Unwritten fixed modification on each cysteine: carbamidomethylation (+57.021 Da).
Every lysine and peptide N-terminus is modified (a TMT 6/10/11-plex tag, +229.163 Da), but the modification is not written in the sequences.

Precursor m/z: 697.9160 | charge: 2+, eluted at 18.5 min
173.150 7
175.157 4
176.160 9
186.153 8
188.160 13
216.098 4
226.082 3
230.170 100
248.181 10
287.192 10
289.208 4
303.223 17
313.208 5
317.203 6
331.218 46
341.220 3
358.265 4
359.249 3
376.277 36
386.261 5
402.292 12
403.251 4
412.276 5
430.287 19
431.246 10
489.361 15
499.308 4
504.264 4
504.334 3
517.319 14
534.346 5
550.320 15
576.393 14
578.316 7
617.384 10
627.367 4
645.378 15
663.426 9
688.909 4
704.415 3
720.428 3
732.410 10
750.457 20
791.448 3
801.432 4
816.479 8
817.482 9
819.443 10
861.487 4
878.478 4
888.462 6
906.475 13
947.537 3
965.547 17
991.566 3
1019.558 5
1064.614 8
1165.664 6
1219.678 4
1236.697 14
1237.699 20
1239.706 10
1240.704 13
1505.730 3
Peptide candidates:
1. TVSQSSSLK [99%]
Elemental formula: C54[13C]8H109N13[15N]2O20
Error: -0.6 ppm
Intensity explained: 68%
Cleavages seen: 8 of 8
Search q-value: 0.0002
Source protein: ALF transcription elongation factor 4 (Aff4, A0A8I6GGV9)
Neutral mass: 1393.817 Da
Order taken from the database: none
Assignments:
  216.10 internal-SQ
  230.17 tag ion
  303.22 a1
  331.22 b1
  358.27 y1-H2O
  359.25 y1-NH3
  376.28 y1
  402.29 a2
  412.28 b2-H2O
  430.29 b2
  431.25 y6-NH3 2+
  489.36 y2
  499.31 b3-H2O
  517.32 b3
  576.39 y3
  617.38 a4
  627.37 b4-H2O
  645.38 b4
  663.43 y4
  688.91 precursor-H2O 2+
  704.42 a5
  732.41 b5
  750.46 y5
  791.45 a6
  801.43 b6-H2O
  819.44 b6
  861.49 y6-NH3
  878.48 a7
  888.46 b7-H2O
  906.48 b7
  947.54 y7-H2O
  965.55 y7
  991.57 a8
  1019.56 b8
  1064.61 y8

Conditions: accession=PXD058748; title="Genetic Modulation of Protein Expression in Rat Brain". Species of origin: Rattus norvegicus. Experimental condition: material: whole brain. The protease here was trypsin. Mass spectrometer: Orbitrap Fusion. Fragmentation method: HCD.